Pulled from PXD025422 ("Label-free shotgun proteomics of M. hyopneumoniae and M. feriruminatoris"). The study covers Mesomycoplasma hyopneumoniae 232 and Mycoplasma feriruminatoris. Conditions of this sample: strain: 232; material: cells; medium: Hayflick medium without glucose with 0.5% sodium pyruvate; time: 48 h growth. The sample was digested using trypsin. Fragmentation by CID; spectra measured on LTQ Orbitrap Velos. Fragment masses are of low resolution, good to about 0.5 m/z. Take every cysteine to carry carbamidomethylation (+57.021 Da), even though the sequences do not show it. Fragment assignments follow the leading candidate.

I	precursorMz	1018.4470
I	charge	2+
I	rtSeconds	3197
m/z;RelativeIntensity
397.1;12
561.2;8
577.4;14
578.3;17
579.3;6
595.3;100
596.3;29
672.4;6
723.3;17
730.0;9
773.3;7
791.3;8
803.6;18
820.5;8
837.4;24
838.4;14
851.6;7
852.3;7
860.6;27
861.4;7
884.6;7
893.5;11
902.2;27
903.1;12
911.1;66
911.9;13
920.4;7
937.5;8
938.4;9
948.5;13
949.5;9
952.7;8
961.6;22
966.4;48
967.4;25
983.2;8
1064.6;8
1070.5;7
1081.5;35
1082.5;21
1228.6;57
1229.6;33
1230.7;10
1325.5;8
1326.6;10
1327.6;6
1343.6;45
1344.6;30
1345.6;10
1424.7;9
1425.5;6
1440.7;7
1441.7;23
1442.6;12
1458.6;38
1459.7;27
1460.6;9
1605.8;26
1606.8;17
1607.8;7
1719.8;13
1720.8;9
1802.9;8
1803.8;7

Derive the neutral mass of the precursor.
(m/z − 1.00728) × 2 = 2034.879 Da.

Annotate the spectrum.
397.1 -> y3 +YSK; 595.3 -> y5 +PT; 723.3 -> y6 +K; 837.4 -> y7 +N; 966.4 -> y8 +E; 1081.5 -> y9 +D; 1228.6 -> y10 +F; 1343.6 -> y11 +D; 672.4 -> y11++; 1458.6 -> y12 +D; 730.0 -> y12++; 1605.8 -> y13 +F; 803.6 -> y13++; 1719.8 -> y14 +N; 860.6 -> y14++; 911.1 -> y15++ +T; 961.6 -> y16++ +T; 578.3 -> b5; 1070.5 -> b9; 577.4 -> y5-H2O; 948.5 -> y8-H2O; 1325.5 -> y11-H2O; 1326.6 -> y11-NH3; 1440.7 -> y12-H2O; 561.2 -> b5-NH3; 791.3 -> b7-NH3; 938.4 -> b8-NH3; 1424.7 -> b12-NH3; 902.2 -> b15++ or y15-H2O++; 1441.7 -> b12 or y12-NH3; 1802.9 -> b15 or y15-H2O; 579.3 -> b5 isotope; 596.3 -> y5 isotope; 838.4 -> y7 isotope; 949.5 -> y8-H2O isotope; 967.4 -> y8 isotope; 1082.5 -> y9 isotope; 1229.6 -> y10 isotope; 1327.6 -> y11-NH3 isotope; 1344.6 -> y11 isotope; 1425.5 -> b12-NH3 isotope; 1459.7 -> y12 isotope; 1606.8 -> y13 isotope; 1720.8 -> y14 isotope

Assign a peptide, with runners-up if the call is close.
NTTNFDDFDENKPTYSK
ID confidence: 0.99
Alternatives: none

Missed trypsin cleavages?
No missed sites.

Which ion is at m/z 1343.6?
At m/z 1343.6: y11, corresponding to the last 11 residues (DFDENKPTYSK), charge 1+.

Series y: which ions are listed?
y3, y5, y6, y7, y8, y9, y10, y11, y12, y13, y14, y15 and y16.